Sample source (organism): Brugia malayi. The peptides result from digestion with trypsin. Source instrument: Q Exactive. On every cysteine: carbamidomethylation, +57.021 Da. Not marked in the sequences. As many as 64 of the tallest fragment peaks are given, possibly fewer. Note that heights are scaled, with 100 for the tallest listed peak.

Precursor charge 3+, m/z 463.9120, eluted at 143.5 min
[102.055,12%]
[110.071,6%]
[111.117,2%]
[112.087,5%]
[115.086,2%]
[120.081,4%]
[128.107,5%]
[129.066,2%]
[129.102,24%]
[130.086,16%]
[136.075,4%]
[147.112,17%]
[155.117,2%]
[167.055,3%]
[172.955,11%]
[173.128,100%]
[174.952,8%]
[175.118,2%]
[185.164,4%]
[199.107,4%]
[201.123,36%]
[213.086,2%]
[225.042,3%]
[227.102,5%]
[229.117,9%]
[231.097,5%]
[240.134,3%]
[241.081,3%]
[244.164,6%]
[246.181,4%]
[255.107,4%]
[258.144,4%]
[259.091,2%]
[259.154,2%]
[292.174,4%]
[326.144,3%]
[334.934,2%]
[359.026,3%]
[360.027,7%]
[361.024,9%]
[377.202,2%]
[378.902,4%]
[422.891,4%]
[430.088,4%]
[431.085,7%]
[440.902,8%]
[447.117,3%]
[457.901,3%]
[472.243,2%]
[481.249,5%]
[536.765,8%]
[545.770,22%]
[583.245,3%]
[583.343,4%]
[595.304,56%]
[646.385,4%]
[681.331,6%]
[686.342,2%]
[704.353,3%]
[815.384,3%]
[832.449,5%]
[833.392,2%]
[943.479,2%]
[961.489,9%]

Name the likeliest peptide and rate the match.
SLVEEADRLTEK
Chance of being right: 99%
Could also be: none

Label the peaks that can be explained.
{"immonium E": 102.06, "immonium R-NH3": 112.09, "y1-H2O": 129.10, "y1-NH3": 130.09, "y1": 147.11, "a2": 173.13, "b2": 201.12, "int(TE-H2O)": 213.09, "int(VE)": 229.12, "int(TE)": 231.10, "int(EE-H2O)": 241.08, "y2-H2O": 258.14, "int(EE)": 259.09, "y3": 377.20, "y8-H2O++": 472.24, "y8++": 481.25, "y9-H2O++": 536.77, "y9++": 545.77, "y10++": 595.30, "y5": 646.39, "y7": 832.45, "y8-H2O": 943.48, "y8": 961.49}